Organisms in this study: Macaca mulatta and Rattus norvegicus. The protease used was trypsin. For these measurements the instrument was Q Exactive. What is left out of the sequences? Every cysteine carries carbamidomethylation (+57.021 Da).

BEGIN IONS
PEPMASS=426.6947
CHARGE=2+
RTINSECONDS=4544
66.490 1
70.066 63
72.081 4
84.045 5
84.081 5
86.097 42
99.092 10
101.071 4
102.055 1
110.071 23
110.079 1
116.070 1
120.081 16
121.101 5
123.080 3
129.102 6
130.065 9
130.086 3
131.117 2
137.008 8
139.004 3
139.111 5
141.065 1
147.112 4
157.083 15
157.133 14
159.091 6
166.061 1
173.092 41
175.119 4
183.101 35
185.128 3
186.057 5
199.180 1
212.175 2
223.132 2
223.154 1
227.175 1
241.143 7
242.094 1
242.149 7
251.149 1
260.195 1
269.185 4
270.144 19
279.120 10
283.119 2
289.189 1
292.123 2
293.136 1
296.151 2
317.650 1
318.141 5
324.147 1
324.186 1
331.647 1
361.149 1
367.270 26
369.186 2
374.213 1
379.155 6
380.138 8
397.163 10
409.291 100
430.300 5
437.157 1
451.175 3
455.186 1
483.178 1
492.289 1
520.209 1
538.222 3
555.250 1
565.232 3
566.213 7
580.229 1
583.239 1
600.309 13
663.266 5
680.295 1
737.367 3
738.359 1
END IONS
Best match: QMHWPPG
Est. probability: 0.70
Not ruled out: -
Measured neutral mass: 851.375 Da
Identified fragments: imm. P = 70.07, y2+ = 173.09, imm. H = 110.07, y3+ = 270.14, b3+ = 397.16, b3-NH3+ = 380.14, b4-NH3+ = 566.21, b3-H2O+ = 379.16, imm. W = 159.09, b5-NH3+ = 663.27, imm. Q-NH3 = 84.05, a1+ = 101.07, b4-H2O+ = 565.23, b4++ = 292.12, b4-H2O++ = 283.12, b4+ = 583.24, b5-H2O++ = 331.65, b5+ = 680.30, a4+ = 555.25, b2-H2O+ = 242.09, internal MHW = 455.19